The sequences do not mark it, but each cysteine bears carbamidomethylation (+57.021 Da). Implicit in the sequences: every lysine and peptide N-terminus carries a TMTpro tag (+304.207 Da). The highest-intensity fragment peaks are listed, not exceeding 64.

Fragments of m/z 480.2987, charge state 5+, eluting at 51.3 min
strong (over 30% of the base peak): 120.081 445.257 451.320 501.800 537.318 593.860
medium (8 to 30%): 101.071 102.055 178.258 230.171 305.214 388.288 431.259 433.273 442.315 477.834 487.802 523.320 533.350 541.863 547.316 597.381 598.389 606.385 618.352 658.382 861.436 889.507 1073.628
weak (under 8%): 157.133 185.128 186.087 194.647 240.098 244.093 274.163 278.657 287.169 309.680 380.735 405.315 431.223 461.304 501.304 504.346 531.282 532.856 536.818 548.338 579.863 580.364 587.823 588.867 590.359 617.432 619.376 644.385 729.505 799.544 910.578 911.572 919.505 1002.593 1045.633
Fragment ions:
451.320	y1
442.315	y2^2+
477.834	y3^2+
541.863	y4^2+
606.385	y5^2+
380.735	b4^2+
889.507	b5
445.257	b5^2+
1002.593	b6
501.800	b6^2+
1073.628	b7
537.318	b7^2+
593.860	b8^2+
658.382	b9^2+
533.350	y4-NH3^2+
597.381	y5-H2O^2+
1045.633	a7
157.133	int(LA-CO)
185.128	int(LA)
504.346	int(AK)
101.071	Imm-Q
102.055	Imm-E
305.214	intact tag
What it could be:
1) RVAEELALEQAKK (0.99)
Calculated mass: 2396.4573 Da
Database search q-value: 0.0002
Organism: Mus musculus
Neutral mass: 2396.457 Da

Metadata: Species: Mus musculus. Conditions of this sample: material: heart. Protease used: trypsin. Acquisition: HCD on Orbitrap Fusion Lumos.